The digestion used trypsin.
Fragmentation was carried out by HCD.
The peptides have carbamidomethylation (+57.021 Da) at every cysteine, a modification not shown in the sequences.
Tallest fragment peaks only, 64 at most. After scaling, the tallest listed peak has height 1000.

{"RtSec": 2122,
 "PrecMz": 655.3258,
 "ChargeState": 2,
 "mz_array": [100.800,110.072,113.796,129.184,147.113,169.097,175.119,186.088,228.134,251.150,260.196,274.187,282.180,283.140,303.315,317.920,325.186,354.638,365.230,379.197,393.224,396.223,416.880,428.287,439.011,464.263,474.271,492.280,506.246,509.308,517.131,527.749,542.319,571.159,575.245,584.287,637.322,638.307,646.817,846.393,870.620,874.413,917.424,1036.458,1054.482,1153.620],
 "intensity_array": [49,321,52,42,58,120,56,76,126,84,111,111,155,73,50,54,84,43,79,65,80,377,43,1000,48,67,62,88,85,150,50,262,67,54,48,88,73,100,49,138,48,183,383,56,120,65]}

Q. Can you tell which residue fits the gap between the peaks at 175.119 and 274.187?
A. The peaks are 99.068 apart, matching valine (V) with residue mass 99.068.

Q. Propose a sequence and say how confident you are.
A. AALHAEQDAEVR
Confidence in the match: almost certain

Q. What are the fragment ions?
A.
ion	m/z
y8	917.42
H immonium	110.07
y9++	527.75
y7	846.39
y9	1054.48
y2	274.19
y10++	584.29
b4	393.22
a4	365.23
b5	464.26
y4	474.27
y1	175.12
b10	1036.46
parent-NH3++	646.82

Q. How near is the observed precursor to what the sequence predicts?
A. From the calculated m/z, 655.3284, an error of -4.0 ppm follows.

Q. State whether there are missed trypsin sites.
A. No missed cleavages.

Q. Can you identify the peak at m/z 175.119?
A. m/z 175.119 is due to y1, that is, the last residue (R), charge 1+.